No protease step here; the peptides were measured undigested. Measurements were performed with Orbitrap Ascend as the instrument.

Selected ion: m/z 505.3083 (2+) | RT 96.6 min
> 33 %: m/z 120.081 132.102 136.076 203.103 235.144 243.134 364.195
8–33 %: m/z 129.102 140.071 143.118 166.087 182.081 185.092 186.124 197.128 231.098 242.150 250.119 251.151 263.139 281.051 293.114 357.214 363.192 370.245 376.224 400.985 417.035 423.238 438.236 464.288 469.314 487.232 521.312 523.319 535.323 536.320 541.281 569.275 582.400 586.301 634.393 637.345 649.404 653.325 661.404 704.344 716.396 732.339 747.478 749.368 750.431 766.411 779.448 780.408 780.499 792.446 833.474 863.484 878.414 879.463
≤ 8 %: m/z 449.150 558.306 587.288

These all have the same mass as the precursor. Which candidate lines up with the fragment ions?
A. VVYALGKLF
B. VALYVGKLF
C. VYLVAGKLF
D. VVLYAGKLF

C, VYLVAGKLF. Per candidate, the matched b and y ions number 2 for A, 2 for B, 7 for C and 3 for D.

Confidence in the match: confident, 99%
Annotated peaks: 120.08 is imm(F) | 136.08 is imm(Y) | 166.09 is y1 | 235.14 is a2 | 263.14 is b2 | 370.25 is int. AGKL | 376.22 is b3 | 464.29 is y4 | 535.32 is y5 | 634.39 is y6 | 747.48 is y7